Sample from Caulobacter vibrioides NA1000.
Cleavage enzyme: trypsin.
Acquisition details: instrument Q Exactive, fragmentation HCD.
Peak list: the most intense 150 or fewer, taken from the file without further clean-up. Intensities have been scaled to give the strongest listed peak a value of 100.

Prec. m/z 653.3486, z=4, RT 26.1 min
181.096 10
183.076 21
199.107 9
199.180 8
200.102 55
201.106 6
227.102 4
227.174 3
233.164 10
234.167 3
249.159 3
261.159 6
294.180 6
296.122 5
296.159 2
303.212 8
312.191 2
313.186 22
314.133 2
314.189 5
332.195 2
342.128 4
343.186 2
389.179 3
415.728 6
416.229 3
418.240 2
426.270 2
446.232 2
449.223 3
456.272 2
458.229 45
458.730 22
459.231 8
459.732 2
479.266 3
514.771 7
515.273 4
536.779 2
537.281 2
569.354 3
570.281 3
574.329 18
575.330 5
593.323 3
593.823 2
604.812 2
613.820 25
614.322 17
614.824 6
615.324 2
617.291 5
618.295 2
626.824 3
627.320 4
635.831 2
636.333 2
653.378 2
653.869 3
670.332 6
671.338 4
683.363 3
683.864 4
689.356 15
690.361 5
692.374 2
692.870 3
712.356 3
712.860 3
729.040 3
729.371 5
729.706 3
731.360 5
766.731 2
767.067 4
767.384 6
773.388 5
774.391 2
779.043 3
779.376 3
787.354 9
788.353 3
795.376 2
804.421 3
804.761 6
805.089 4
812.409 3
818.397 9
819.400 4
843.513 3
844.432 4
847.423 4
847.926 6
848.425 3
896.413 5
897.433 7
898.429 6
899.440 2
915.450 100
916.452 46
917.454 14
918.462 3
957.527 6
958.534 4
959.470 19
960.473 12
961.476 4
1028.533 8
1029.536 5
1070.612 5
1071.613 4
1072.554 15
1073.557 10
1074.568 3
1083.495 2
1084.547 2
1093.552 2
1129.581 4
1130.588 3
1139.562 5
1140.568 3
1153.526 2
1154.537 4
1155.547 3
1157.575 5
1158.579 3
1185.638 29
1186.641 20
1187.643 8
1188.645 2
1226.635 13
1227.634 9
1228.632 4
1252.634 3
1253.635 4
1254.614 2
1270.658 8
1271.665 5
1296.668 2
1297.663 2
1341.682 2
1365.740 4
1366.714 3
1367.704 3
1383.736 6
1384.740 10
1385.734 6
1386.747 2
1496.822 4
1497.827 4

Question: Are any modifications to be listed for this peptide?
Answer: No, there is none to report.

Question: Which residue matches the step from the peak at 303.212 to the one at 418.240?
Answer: The observed gap, 115.028, agrees with the residue mass of aspartate (D), 115.027.

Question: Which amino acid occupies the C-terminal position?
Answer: Lysine (K)

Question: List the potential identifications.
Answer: AQLIWRPYQLDPTLPEDGVDRK
Match probability: 0.98

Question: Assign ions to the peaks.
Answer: 181.096 -> int. PT-H2O; 183.076 -> b2-NH3; 199.107 -> int. PT; 199.180 -> int. LI-CO; 200.102 -> b2; 201.106 -> b2 13C; 227.102 -> int. PE; 227.174 -> int. LI; 294.180 -> int. PTL-H2O; 296.122 -> int. DPT-H2O; 296.159 -> b3-NH3; 303.212 -> y2; 312.191 -> int. PTL; 313.186 -> b3; 314.133 -> int. DPT; 314.189 -> b3 13C; 342.128 -> int. PED; 343.186 -> int. WR; 389.179 -> int. PYQ; 418.240 -> y3; 426.270 -> b4; 449.223 -> y8-H2O²⁺; 456.272 -> int. IWR; 458.229 -> y8²⁺; 458.730 -> y8²⁺ 13C; 459.231 -> y8²⁺ 13C2; 459.732 -> y8²⁺ 13C3; 514.771 -> y9²⁺; 515.273 -> y9²⁺ 13C; 569.354 -> int. LIWR; 574.329 -> y5; 575.330 -> y5 13C; 604.812 -> y11-H2O²⁺; 613.820 -> y11²⁺; 614.322 -> y11²⁺ 13C; 614.824 -> y11²⁺ 13C2; 615.324 -> y11²⁺ 13C3; 617.291 -> int. PYQLD; 618.295 -> int. PYQLD 13C; 683.864 -> b11-H2O²⁺; 689.356 -> y6; 690.361 -> y6 13C; 692.870 -> b11²⁺; 729.040 -> y18³⁺; 729.371 -> y18³⁺ 13C; 729.706 -> y18³⁺ 13C2; 766.731 -> y19³⁺; 767.067 -> y19³⁺ 13C; 804.421 -> y20³⁺; 804.761 -> y20³⁺ 13C; 805.089 -> y20³⁺ 13C2; 818.397 -> y7; 819.400 -> y7 13C; 897.433 -> y8-H2O; 898.429 -> y8-H2O 13C; 915.450 -> y8; 916.452 -> y8 13C; 917.454 -> y8 13C2; 918.462 -> y8 13C3; 1028.533 -> y9; 1029.536 -> y9 13C; 1084.547 -> y18-NH3²⁺; 1129.581 -> y10; 1130.588 -> y10 13C; 1226.635 -> y11; 1227.634 -> y11 13C; 1228.632 -> y11 13C2; 1366.714 -> b11-H2O; 1384.740 -> b11; 1385.734 -> b11 13C; 1386.747 -> b11 13C2

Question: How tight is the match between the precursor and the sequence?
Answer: +2.0 ppm, based on a calculated m/z of 653.3473.

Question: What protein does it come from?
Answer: FrnE protein (CCNA_01919, A0A0H3C932), residues 39 to 60.

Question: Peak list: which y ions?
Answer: y2, y3, y5, y6, y7, y8, y9, y10, y11, y18, y19 and y20.

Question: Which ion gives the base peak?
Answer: The identity of the m/z 915.450 peak is y8: the last 8 residues (PEDGVDRK), charge 1+.